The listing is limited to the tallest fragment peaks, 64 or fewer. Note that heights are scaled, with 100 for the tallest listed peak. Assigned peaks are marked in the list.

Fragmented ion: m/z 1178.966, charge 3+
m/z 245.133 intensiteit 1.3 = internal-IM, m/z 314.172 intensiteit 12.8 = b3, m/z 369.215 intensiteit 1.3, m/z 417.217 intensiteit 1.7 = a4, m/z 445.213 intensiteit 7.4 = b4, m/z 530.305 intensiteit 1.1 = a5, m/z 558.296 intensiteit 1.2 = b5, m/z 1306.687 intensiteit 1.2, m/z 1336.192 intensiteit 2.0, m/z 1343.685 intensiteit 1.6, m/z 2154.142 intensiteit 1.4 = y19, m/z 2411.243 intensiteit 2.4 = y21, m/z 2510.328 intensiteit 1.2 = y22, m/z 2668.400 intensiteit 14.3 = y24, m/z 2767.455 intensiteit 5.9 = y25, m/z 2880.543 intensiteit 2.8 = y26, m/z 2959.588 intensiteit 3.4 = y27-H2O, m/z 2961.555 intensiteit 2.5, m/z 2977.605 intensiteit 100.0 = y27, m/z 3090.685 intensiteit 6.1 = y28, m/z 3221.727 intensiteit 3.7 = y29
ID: AEIMIPLVGTVQELEIVREEAEQVIAEVEAAR (prob. 90%)
Mods: none | Molecular formula: C154H260N40O52S | Explained intensity: 95% | Bond coverage: 9 of 31 | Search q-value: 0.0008 | Source protein: Pyruvate, phosphate dikinase (ppdK, A0ABY3Z840) | Location: 733-764

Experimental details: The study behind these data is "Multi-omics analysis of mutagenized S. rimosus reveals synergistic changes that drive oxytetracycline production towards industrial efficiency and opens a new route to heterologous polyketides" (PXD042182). The sample comes from Streptomyces rimosus subsp. rimosus. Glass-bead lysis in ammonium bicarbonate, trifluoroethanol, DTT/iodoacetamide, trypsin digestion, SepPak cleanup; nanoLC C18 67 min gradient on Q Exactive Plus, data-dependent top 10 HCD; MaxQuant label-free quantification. Conditions of this sample: material: cells. The enzyme used for digestion was trypsin. The software merged each recognised isotope cluster into one peak at charge 1.